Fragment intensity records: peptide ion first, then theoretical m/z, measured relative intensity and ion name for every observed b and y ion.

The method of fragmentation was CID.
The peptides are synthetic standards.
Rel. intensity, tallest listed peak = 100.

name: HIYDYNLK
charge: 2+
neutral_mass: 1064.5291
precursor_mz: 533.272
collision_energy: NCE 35
mz_values: [251.15, 260.20, 269.16, 326.67, 346.66, 374.24, 403.68, 408.20, 414.21, 460.22, 464.74, 529.24, 537.30, 652.33, 692.30, 806.35, 815.39, 919.43, 928.48]
intensity_values: [33, 2, 1, 1, 1, 1, 1, 1, 2, 1, 1, 1, 2, 5, 2, 8, 100, 9, 19]
annotation: ["b2+", "y2+", "y4++", "y5++", "b5++", "y3+", "b6++", "y6++", "b3+", "b7++", "y7++", "b4+", "y4+", "y5+", "b5+", "b6+", "y6+", "b7+", "y7+"]

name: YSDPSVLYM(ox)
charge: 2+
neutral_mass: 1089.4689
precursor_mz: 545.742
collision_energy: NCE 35
mz_values: [166.05, 251.10, 329.12, 366.13, 442.20, 463.18, 541.27, 550.21, 628.30, 649.28, 725.35, 762.37, 840.38, 925.43, 927.41]
intensity_values: [22, 1, 37, 4, 88, 30, 1, 1, 2, 100, 7, 41, 1, 71, 1]
annotation: ["y1+", "b2+", "y2+", "b3+", "y3+", "b4+", "y4+", "b5+", "y5+", "b6+", "y6+", "b7+", "y7+", "b8+", "y8+"]

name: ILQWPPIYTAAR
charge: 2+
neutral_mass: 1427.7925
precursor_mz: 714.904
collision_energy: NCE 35
mz_values: [227.18, 246.16, 317.19, 355.23, 396.22, 418.24, 444.75, 541.31, 581.30, 601.82, 638.37, 658.36, 735.42, 791.44, 848.50, 888.49, 1011.57, 1074.57, 1112.61, 1183.65, 1202.63, 1254.69, 1315.72]
intensity_values: [2, 1, 1, 20, 1, 2, 7, 33, 35, 20, 5, 4, 1, 6, 3, 100, 1, 29, 1, 1, 2, 1, 1]
annotation: ["b2+", "y2+", "y3+", "b3+", "y7++", "y4+", "y8++", "b4+", "y5+", "y10++", "b5+", "y11++", "b6+", "y7+", "b7+", "y8+", "b8+", "y9+", "b9+", "b10+", "y10+", "b11+", "y11+"]

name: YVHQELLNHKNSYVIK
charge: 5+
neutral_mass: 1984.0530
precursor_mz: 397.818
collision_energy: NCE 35
mz_values: [147.11, 180.14, 200.60, 260.20, 263.14, 264.63, 284.50, 305.18, 329.15, 330.19, 359.27, 368.20, 378.86, 385.70, 400.20, 421.56, 442.24, 443.59, 486.61, 488.58, 494.78, 499.26, 522.33, 528.26, 529.29, 542.94, 551.80, 567.79, 575.96, 608.35, 609.36, 613.66, 631.84, 657.30, 664.89, 688.86, 723.40, 732.37, 770.38, 851.50, 883.47]
intensity_values: [32, 11, 6, 51, 10, 6, 1, 2, 3, 12, 100, 11, 8, 12, 2, 47, 4, 28, 13, 29, 14, 4, 22, 28, 11, 26, 12, 6, 8, 8, 6, 1, 3, 3, 2, 1, 3, 3, 4, 1, 1]
annotation: ["y1+", "y3++", "b3++", "y2+", "b2+", "b4++", "y7+++", "y5++", "b5++", "y8+++", "y3+", "y9+++", "b9+++", "b6++", "b3+", "b10+++", "b7++", "y11+++", "y12+++", "b12+++", "y8++", "b8++", "y4+", "b4+", "y13+++", "b13+++", "y9++", "b9++", "b14+++", "y10++", "y5+", "b15+++", "b10++", "b5+", "y11++", "b11++", "y6+", "b12++", "b6+", "y7+", "b7+"]

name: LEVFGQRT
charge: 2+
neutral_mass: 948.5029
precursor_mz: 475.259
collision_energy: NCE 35
mz_values: [243.13, 276.17, 304.66, 342.20, 354.20, 404.23, 415.73, 418.72, 461.25, 489.27, 546.29, 608.32, 674.35, 707.38, 830.45, 836.43]
intensity_values: [67, 5, 1, 31, 14, 4, 32, 3, 45, 8, 2, 71, 3, 100, 3, 3]
annotation: ["b2+", "y2+", "y5++", "b3+", "y6++", "y3+", "b7++", "y7++", "y4+", "b4+", "b5+", "y5+", "b6+", "y6+", "b7+", "y7+"]

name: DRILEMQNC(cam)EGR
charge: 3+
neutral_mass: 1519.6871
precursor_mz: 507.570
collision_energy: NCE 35
mz_values: [175.12, 181.10, 193.11, 232.14, 249.66, 261.11, 272.14, 314.18, 318.13, 361.18, 379.70, 382.16, 385.22, 443.73, 447.68, 498.30, 500.75, 512.20, 521.21, 568.74, 580.76, 625.29, 627.35, 635.26, 645.28, 673.79, 703.34, 758.39, 763.32, 886.45, 894.36, 1000.49, 1023.40]
intensity_values: [11, 1, 1, 15, 2, 7, 9, 9, 22, 31, 22, 29, 16, 54, 44, 100, 7, 2, 43, 4, 39, 9, 70, 94, 17, 8, 2, 27, 17, 12, 3, 2, 1]
annotation: ["y1+", "y3++", "b3++", "y2+", "b4++", "y4++", "b2+", "b5++", "y5++", "y3+", "b6++", "y6++", "b3+", "b7++", "y7++", "b4+", "b8++", "y8++", "y4+", "y9++", "b9++", "y10++", "b5+", "y5+", "b10++", "b11++", "y11++", "b6+", "y6+", "b7+", "y7+", "b8+", "y8+"]

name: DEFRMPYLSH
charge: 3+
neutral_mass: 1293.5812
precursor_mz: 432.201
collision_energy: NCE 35
mz_values: [156.08, 243.11, 245.08, 274.63, 308.66, 340.15, 356.19, 374.18, 388.67, 392.15, 452.23, 470.21, 519.26, 525.76, 526.75, 548.25, 570.26, 590.28, 616.31, 679.29, 747.35, 1050.52]
intensity_values: [17, 2, 20, 3, 16, 5, 8, 4, 7, 2, 12, 4, 7, 100, 56, 6, 5, 3, 12, 7, 1, 1]
annotation: ["y1+", "y2+", "b2+", "b4++", "y5++", "b5++", "y3+", "y6++", "b6++", "b3+", "y7++", "b7++", "y4+", "y8++", "b8++", "b4+", "b9++", "y9++", "y5+", "b5+", "y6+", "y8+"]

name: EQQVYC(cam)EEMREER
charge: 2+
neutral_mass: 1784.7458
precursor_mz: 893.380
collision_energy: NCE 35
mz_values: [258.11, 304.16, 386.17, 425.20, 433.20, 485.24, 489.72, 569.73, 589.31, 648.30, 651.27, 700.80, 720.35, 741.80, 764.83, 806.32, 808.33, 828.86, 849.39, 937.37, 978.43, 1066.41, 1138.46, 1197.46, 1301.52, 1353.56, 1400.59, 1482.60, 1528.65, 1611.64]
intensity_values: [1, 25, 4, 1, 6, 2, 1, 1, 3, 2, 4, 8, 20, 1, 7, 1, 3, 100, 37, 2, 3, 4, 5, 1, 6, 9, 2, 46, 1, 25]
annotation: ["b2+", "y2+", "b3+", "y6++", "y3+", "b4+", "y7++", "y8++", "y4+", "b5+", "y9++", "y10++", "y5+", "b11++", "y11++", "b12++", "b6+", "y12++", "y6+", "b7+", "y7+", "b8+", "y8+", "b9+", "y9+", "b10+", "y10+", "b11+", "y11+", "b12+"]

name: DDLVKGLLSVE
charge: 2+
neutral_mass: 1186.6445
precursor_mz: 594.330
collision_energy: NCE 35
mz_values: [231.06, 247.13, 286.16, 334.16, 344.15, 371.21, 373.23, 427.75, 443.21, 447.24, 471.27, 479.30, 520.80, 536.82, 560.33, 571.31, 617.35, 628.33, 741.41, 745.45, 844.51, 854.50, 941.53, 957.60, 1040.60, 1072.62]
intensity_values: [3, 18, 1, 36, 35, 2, 1, 2, 55, 41, 10, 18, 51, 12, 3, 25, 24, 3, 49, 77, 37, 100, 46, 6, 91, 1]
annotation: ["b2+", "y2+", "b5++", "y3+", "b3+", "b7++", "y7++", "b8++", "b4+", "y4+", "b9++", "y9++", "b10++", "y10++", "y5+", "b5+", "y6+", "b6+", "b7+", "y7+", "y8+", "b8+", "b9+", "y9+", "b10+", "y10+"]

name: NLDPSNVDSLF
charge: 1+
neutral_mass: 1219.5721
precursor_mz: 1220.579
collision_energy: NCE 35
mz_values: [343.16, 366.20, 440.21, 481.23, 527.25, 580.30, 641.29, 694.34, 740.36, 781.37, 855.38, 878.43, 942.42, 993.45, 1055.50, 1106.54]
intensity_values: [1, 1, 1, 1, 1, 2, 3, 2, 20, 1, 8, 51, 13, 13, 100, 2]
annotation: ["b3+", "y3+", "b4+", "y4+", "b5+", "y5+", "b6+", "y6+", "b7+", "y7+", "b8+", "y8+", "b9+", "y9+", "b10+", "y10+"]

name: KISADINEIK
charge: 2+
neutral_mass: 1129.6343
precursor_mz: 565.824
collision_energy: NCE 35
mz_values: [242.19, 258.14, 260.20, 329.22, 366.20, 389.24, 400.26, 436.23, 492.77, 501.78, 503.28, 515.28, 616.37, 628.37, 731.39, 742.41, 802.43, 871.45, 889.46, 984.54, 1002.55]
intensity_values: [7, 1, 18, 1, 1, 1, 2, 2, 1, 2, 4, 11, 17, 3, 12, 3, 9, 42, 100, 15, 56]
annotation: ["b2+", "b5++", "y2+", "b3+", "y6++", "y3+", "b4+", "b8++", "b9++", "y9++", "y4+", "b5+", "y5+", "b6+", "y6+", "b7+", "y7+", "b8+", "y8+", "b9+", "y9+"]

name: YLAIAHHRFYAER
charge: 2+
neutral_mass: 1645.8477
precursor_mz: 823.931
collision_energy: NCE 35
mz_values: [277.15, 304.16, 335.19, 348.19, 375.20, 421.22, 461.28, 481.77, 532.31, 538.26, 555.30, 558.28, 593.80, 636.84, 650.34, 669.37, 672.35, 685.33, 736.88, 742.40, 806.43, 841.43, 962.53, 978.49, 1109.60, 1115.55, 1186.59, 1272.66, 1299.67, 1343.70, 1370.71, 1472.74]
intensity_values: [17, 4, 1, 25, 5, 1, 4, 4, 4, 9, 4, 9, 10, 13, 18, 22, 8, 27, 22, 8, 100, 4, 30, 8, 7, 5, 3, 8, 1, 5, 1, 59]
annotation: ["b2+", "y2+", "b6++", "b3+", "y3+", "y6++", "b4+", "b8++", "b5+", "y4+", "b9++", "y8++", "y9++", "b10++", "y10++", "b6+", "b11++", "y5+", "b12++", "y12++", "b7+", "y6+", "b8+", "y7+", "b9+", "y8+", "y9+", "b10+", "y10+", "b11+", "y11+", "b12+"]

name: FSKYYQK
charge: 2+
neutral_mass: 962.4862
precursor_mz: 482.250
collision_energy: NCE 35
mz_values: [147.11, 235.11, 263.64, 275.17, 301.15, 345.17, 363.20, 365.20, 408.72, 409.20, 438.23, 526.27, 601.30, 689.33, 729.39, 816.43, 817.39]
intensity_values: [11, 15, 1, 7, 1, 6, 10, 48, 44, 26, 32, 19, 100, 21, 67, 34, 65]
annotation: ["y1+", "b2+", "b4++", "y2+", "y4++", "b5++", "b3+", "y5++", "y6++", "b6++", "y3+", "b4+", "y4+", "b5+", "y5+", "y6+", "b6+"]

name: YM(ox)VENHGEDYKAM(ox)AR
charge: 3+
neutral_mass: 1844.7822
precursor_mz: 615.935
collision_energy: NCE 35
mz_values: [175.12, 197.10, 246.16, 296.67, 311.11, 378.20, 393.19, 395.66, 410.17, 424.17, 435.71, 464.23, 488.70, 500.23, 528.74, 539.22, 546.21, 592.32, 597.27, 627.74, 653.26, 654.29, 691.79, 718.81, 727.31, 755.39, 768.35, 790.32, 800.82, 836.34, 841.87, 870.41, 976.38, 999.46, 1056.48, 1091.41, 1254.47]
intensity_values: [1, 1, 1, 2, 9, 46, 1, 1, 4, 1, 4, 15, 3, 2, 7, 3, 4, 4, 8, 1, 2, 13, 2, 26, 2, 5, 100, 3, 1, 1, 6, 1, 2, 1, 2, 19, 1]
annotation: ["y1+", "y3++", "y2+", "y5++", "b2+", "y6++", "y3+", "b6++", "b3+", "b7++", "y7++", "y4+", "b8++", "y8++", "y9++", "b4+", "b9++", "y5+", "y10++", "b10++", "b5+", "y11++", "b11++", "y12++", "b12++", "y6+", "y13++", "b6+", "b13++", "b14++", "y14++", "y7+", "b8+", "y8+", "y9+", "b9+", "b10+"]